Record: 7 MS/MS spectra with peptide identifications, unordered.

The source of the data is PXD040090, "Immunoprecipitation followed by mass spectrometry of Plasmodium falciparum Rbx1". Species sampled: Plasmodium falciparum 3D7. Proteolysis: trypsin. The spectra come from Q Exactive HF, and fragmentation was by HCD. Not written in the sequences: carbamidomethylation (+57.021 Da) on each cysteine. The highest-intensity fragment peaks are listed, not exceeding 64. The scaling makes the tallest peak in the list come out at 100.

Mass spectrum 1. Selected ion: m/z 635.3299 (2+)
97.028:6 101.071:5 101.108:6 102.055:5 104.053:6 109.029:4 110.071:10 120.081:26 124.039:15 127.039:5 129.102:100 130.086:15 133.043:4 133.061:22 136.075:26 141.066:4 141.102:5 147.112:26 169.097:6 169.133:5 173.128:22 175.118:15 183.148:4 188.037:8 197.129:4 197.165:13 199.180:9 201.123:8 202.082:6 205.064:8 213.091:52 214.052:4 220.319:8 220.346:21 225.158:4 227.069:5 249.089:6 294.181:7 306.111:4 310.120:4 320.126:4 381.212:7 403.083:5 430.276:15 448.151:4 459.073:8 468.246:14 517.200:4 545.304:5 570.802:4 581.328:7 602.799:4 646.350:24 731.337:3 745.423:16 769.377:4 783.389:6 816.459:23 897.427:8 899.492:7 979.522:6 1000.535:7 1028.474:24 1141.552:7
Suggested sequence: KIMNSDISSFK, 0.99
Monoisotopic mass: 1268.6435 Da
Precursor error: +1.4 ppm
Source protein: Ring-infected erythrocyte surface antigen (PF3D7_0102200, Q8I0U6)
Taxon: Plasmodium falciparum
Peak assignments:
a1 101.11
M immonium 104.05
F immonium 120.08
y1-H2O 129.10
y1-NH3 130.09
y1 147.11
b2-NH3 225.16
y2 294.18
y3 381.21
int. MNSD 448.15
y4 468.25
y5 581.33
y7 783.39
y8 897.43
y9 1028.47
y10 1141.55

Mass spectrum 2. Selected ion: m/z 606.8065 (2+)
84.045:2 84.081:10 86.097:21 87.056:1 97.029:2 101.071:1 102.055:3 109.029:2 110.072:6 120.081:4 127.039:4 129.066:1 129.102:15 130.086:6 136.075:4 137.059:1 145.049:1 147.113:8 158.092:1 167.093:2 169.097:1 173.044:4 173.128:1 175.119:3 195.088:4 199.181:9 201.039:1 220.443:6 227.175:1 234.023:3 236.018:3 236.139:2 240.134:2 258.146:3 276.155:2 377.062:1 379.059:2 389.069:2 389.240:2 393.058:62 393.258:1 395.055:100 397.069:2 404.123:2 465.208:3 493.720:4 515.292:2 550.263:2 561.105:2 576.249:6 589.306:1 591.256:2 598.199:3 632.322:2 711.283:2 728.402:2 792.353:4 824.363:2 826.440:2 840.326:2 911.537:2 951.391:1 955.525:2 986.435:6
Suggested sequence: LIGHCQDLEK, 0.99
Monoisotopic mass: 1211.5969 Da
Precursor error: +1.3 ppm
Source protein: Trophozoite exported protein 1 (TEX1, Q6LFN2)
Taxon: Plasmodium falciparum
Peak assignments:
E-H2O immonium 84.05
K-NH3 immonium 84.08
L/I immonium 86.10
Q immonium 101.07
E immonium 102.06
H immonium 110.07
y1-H2O 129.10
y1-NH3 130.09
y1 147.11
a2 199.18
b2 227.18
y2-H2O 258.15
y2 276.16
y3 389.24
int. CQD 404.12
y7++ 465.21
y8++ 493.72
y9++ 550.26
y5 632.32
y6 792.35
b7 824.36
y8 986.44

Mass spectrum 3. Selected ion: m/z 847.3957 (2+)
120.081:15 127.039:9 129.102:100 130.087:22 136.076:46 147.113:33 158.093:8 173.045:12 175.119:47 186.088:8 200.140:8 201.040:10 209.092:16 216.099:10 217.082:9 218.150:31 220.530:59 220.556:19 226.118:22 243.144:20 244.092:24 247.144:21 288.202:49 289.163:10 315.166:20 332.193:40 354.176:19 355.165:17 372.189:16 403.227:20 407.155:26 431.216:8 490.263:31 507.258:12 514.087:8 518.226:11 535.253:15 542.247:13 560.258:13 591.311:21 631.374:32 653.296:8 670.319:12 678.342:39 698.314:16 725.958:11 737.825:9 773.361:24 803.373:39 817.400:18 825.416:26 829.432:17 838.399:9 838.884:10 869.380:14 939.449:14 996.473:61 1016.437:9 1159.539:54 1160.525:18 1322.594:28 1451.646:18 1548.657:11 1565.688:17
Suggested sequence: KNEYYGNFSTSANAK, 0.99
Monoisotopic mass: 1692.7744 Da
Precursor error: +1.5 ppm
Source protein: Erythrocyte membrane-associated antigen (PF3D7_0703500, Q8IC35)
Taxon: Plasmodium falciparum
Peak assignments:
F immonium 120.08
y1-H2O 129.10
y1-NH3 130.09
Y immonium 136.08
y1 147.11
int. AN-CO 158.09
int. AN 186.09
y2-H2O 200.14
int. NE-CO 216.10
y2 218.15
b2-NH3 226.12
b2 243.14
int. NE 244.09
y3-NH3 315.17
y3 332.19
b3-H2O 354.18
b3-NH3 355.17
b3 372.19
y4 403.23
int. NEY 407.16
y5 490.26
a4 507.26
b4-NH3 518.23
b4 535.25
y6 591.31
y12-NH3++ 653.30
a5 670.32
y7 678.34
b5 698.31
y8 825.42
prec-H2O++ 838.40
prec-NH3++ 838.88
b7 869.38
y9 939.45
y10 996.47
b8 1016.44
y11 1159.54
y12 1322.59
y13 1451.65
y14-NH3 1548.66
y14 1565.69

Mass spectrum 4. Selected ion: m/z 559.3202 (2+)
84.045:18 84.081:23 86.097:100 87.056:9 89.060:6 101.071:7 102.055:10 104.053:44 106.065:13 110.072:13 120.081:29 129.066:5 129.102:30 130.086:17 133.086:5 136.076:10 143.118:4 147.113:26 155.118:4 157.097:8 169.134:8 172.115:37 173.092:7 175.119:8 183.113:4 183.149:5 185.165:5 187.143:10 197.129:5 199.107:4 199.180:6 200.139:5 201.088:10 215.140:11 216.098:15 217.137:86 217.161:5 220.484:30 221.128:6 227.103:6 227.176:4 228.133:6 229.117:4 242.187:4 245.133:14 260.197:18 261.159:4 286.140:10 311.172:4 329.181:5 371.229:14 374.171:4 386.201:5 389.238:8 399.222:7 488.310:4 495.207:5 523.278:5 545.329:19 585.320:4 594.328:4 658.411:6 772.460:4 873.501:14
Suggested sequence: MLTNIGVELK, 0.99
Monoisotopic mass: 1116.6213 Da
Precursor error: +4.1 ppm
Source protein: Elongation factor 2 (PF3D7_1451100, Q8IKW5)
Taxon: Plasmodium falciparum
Peak assignments:
E-H2O immonium 84.05
K-NH3 immonium 84.08
L/I immonium 86.10
N immonium 87.06
E immonium 102.06
M immonium 104.05
y1-H2O 129.10
y1-NH3 130.09
y1 147.11
int. GV 157.10
int. LT-CO 187.14
int. LT-H2O 197.13
int. NI-CO 200.14
int. LT 215.14
int. TN 216.10
a2 217.14
int. NI 228.13
int. VE 229.12
y2-H2O 242.19
b2 245.13
y2 260.20
int. GVE 286.14
int. LTN-H2O 311.17
int. LTN 329.18
y3-H2O 371.23
int. TNIG 386.20
y3 389.24
int. IGVE 399.22
y4 488.31
y5 545.33
y6 658.41
y7 772.46
y8 873.50

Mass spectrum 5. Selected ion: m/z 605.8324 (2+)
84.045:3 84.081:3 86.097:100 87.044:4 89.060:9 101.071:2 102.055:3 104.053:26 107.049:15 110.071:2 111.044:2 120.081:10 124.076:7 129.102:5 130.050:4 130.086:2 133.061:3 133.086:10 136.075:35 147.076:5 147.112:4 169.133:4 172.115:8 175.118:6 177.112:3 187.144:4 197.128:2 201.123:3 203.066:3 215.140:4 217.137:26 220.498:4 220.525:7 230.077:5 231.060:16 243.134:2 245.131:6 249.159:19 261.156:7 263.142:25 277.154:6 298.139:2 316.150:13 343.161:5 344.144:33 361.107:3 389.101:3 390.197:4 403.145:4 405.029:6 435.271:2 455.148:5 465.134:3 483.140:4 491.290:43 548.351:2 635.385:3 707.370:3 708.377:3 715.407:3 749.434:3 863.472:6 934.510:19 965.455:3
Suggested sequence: YLANNSLLFR, 0.99
Monoisotopic mass: 1209.6506 Da
Precursor error: -0.3 ppm
Source protein: Pre-mRNA-processing-splicing factor 8, putative (PF3D7_0405400, Q8I1X5)
Taxon: Plasmodium falciparum
Peak assignments:
L/I immonium 86.10
F immonium 120.08
Y immonium 136.08
y1 175.12
a2 249.16
b2 277.15
y3 435.27
y4 548.35
y5 635.39
y6 749.43
y7 863.47
y8 934.51

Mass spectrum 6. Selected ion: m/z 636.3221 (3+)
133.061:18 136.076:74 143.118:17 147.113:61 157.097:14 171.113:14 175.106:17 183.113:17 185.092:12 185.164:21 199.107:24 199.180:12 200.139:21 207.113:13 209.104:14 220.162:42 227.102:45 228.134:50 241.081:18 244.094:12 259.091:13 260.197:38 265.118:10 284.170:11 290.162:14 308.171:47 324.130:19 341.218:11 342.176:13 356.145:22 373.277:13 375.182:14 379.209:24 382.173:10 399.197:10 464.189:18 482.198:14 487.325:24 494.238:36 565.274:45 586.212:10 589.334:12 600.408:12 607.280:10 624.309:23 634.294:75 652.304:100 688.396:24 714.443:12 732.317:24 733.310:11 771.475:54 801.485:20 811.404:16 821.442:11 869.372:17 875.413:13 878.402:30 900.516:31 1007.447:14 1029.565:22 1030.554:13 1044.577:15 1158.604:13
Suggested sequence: AVHADASPEEEGNLNILK, 0.99
Monoisotopic mass: 1905.9432 Da
Precursor error: +0.7 ppm
Source protein: THO complex subunit 2, putative (PF3D7_1249800, Q8I4T6)
Taxon: Plasmodium falciparum
Peak assignments:
a2 143.12
y1 147.11
int. SP-CO 157.10
b2 171.11
int. SP 185.09
int. PE-CO 199.11
int. NL-CO 200.14
int. HA 209.10
int. PE 227.10
int. NL 228.13
int. EE-H2O 241.08
int. EE 259.09
y2 260.20
b3-H2O 290.16
b3 308.17
int. HAD 324.13
int. LNI 341.22
int. NLN 342.18
int. PEE 356.15
y3 373.28
b8++ 375.18
b4 379.21
int. GNLN 399.20
y4 487.33
b5 494.24
b6 565.27
y5 600.41
a7 624.31
b7-H2O 634.29
b7 652.30
y6 714.44
y7 771.48
b9 878.40
y8 900.52
b10 1007.45
y9 1029.57
y10 1158.60

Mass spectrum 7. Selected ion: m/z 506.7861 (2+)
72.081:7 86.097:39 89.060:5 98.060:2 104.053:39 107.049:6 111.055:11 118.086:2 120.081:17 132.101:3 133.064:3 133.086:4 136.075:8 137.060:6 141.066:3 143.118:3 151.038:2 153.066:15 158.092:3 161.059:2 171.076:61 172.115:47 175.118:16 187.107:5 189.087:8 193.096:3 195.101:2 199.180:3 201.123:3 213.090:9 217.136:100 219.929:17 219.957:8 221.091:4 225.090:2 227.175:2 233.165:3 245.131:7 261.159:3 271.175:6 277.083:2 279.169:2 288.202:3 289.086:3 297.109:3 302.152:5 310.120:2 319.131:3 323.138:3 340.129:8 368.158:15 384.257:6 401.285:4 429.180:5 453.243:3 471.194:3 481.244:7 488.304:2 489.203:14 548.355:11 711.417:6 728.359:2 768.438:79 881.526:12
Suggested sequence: MIGYFLIR, 0.99
Monoisotopic mass: 1011.5576 Da
Precursor error: +0.1 ppm
Source protein: Dynamin-like protein (PF3D7_1145400, Q8IHR4)
Taxon: Plasmodium falciparum
Peak assignments:
L/I immonium 86.10
M immonium 104.05
F immonium 120.08
Y immonium 136.08
y1-NH3 158.09
y1 175.12
int. GY-CO 193.10
int. LI-CO 199.18
a2 217.14
int. GY 221.09
int. LI 227.18
int. FL-CO 233.17
b2 245.13
int. FL 261.16
y2-NH3 271.18
y2 288.20
b3 302.15
int. GYF 368.16
y3-NH3 384.26
y3 401.29
int. IGYF 481.24
y4 548.36
y5 711.42
y6 768.44
y7 881.53